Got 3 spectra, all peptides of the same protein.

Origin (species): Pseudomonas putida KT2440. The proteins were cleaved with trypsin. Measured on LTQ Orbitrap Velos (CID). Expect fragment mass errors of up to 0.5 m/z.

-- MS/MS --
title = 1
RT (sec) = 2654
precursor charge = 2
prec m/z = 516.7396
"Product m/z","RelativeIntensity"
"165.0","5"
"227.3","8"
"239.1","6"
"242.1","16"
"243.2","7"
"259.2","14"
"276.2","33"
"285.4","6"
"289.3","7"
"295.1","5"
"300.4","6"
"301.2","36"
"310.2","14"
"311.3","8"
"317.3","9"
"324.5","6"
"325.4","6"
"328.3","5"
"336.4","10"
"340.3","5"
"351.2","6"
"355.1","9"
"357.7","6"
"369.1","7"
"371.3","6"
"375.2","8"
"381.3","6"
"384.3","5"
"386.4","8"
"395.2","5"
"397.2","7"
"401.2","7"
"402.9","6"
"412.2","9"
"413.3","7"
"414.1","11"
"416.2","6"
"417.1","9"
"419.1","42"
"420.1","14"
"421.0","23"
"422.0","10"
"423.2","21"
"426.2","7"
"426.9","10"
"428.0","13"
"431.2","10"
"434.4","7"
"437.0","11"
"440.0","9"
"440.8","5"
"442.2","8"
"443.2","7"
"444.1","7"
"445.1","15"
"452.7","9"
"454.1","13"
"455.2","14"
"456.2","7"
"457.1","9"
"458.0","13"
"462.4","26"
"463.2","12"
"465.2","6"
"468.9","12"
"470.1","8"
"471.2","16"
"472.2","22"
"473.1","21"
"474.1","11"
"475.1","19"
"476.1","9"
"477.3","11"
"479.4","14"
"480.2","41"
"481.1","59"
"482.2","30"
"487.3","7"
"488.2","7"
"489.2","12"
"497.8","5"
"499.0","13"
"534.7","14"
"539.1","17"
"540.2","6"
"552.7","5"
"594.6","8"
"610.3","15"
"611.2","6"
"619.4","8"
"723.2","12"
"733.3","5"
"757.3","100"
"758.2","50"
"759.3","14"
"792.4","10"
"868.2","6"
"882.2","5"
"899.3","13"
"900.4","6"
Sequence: FQFAGGDYK
How sure: 0.99
Peak assignments:
y(2): 310.2
y(5): 539.1
y(6): 610.3
y(7): 757.3
b(2): 276.2
b(3): 423.2
b(7): 723.2
y(4)-NH3: 465.2
a(3): 395.2
y(5) 13C: 540.2
y(6) 13C: 611.2
y(7) 13C: 758.2

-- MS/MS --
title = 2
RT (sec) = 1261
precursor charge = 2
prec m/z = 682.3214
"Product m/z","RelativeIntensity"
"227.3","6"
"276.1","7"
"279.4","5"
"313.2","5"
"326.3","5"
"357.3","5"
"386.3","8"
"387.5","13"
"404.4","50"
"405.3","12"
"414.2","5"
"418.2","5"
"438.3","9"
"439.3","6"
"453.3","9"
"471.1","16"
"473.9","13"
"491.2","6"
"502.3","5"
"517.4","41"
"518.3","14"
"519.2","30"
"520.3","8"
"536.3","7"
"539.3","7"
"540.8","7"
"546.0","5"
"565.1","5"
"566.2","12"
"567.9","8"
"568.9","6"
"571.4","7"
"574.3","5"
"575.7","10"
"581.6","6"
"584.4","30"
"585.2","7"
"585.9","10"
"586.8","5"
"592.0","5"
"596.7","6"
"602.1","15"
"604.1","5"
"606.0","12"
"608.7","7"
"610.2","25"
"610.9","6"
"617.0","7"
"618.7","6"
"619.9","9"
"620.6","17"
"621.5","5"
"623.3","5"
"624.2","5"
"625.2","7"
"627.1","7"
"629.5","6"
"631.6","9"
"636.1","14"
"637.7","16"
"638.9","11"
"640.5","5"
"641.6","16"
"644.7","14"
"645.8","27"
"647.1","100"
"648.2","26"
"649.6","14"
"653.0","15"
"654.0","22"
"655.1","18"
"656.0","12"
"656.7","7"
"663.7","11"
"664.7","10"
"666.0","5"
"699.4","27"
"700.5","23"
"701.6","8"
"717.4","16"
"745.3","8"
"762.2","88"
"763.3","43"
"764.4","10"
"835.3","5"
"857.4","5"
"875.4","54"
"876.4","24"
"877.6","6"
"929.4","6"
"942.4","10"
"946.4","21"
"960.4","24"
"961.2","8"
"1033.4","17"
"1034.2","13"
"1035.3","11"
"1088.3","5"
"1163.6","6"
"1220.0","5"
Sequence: GSGESALDKDQTR
How sure: 0.99
Peak assignments:
y(2): 276.1
y(3): 404.4
y(4): 519.2
y(5): 647.1
y(6): 762.2
y(7): 875.4
y(7)^2: 438.3
y(8): 946.4
y(8)^2: 473.9
y(9): 1033.4
y(9)^2: 517.4
y(11)^2: 610.2
y(12)^2: 654.0
b(5): 418.2
b(7): 602.1
b(8): 717.4
b(10): 960.4
b(11): 1088.3
y(6)-NH3: 745.3
y(7)-H2O: 857.4
y(8)-NH3: 929.4
b(4)-H2O: 313.2
b(6)-H2O: 471.1
b(10)-H2O: 942.4
y(3) 13C: 405.3
y(4) 13C: 520.3
y(5) 13C: 648.2
y(6) 13C: 763.3
y(7) 13C: 876.4
b(10) 13C: 961.2
y(9) 13C: 1034.2

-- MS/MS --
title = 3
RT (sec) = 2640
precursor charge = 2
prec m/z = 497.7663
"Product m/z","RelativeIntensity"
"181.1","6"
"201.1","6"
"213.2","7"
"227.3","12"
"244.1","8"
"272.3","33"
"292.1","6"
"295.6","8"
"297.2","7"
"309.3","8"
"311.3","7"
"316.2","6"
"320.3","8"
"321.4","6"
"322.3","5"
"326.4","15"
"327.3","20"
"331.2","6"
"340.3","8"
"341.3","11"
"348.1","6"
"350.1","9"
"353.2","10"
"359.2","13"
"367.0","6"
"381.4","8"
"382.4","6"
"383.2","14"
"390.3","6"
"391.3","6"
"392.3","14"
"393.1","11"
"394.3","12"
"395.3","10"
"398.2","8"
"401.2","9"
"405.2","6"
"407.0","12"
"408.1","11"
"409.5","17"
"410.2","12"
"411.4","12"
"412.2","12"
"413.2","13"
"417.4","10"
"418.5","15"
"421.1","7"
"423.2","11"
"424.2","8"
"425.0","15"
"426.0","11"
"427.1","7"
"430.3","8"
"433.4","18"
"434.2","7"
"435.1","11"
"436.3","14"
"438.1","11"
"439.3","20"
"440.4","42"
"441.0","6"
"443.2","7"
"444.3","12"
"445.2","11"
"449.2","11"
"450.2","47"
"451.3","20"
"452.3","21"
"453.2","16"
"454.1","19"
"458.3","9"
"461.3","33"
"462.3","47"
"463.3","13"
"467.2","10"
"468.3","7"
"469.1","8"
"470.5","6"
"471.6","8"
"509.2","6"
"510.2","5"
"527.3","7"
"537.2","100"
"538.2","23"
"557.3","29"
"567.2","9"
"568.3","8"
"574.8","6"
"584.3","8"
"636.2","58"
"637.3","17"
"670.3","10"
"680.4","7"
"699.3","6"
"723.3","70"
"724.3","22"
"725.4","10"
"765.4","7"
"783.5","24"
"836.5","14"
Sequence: TGLSVSGAFR
How sure: 0.99
Peak assignments:
y(4): 450.2
y(5): 537.2
y(6): 636.2
y(7): 723.3
y(8): 836.5
b(3): 272.3
b(4): 359.2
b(5): 458.3
b(5)-H2O: 440.4
b(6)-H2O: 527.3
b(7)-H2O: 584.3
a(3): 244.1
a(4): 331.2
y(5) 13C: 538.2
y(6) 13C: 637.3
y(7) 13C: 724.3

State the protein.
Outer-membrane porin E (oprE, Q88R99).

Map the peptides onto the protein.
TGLSVSGAFR (184-193), FQFAGGDYK (198-206), GSGESALDKDQTR (422-434).

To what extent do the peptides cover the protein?
The protein has 444 residues and they cover 32 of them (7%).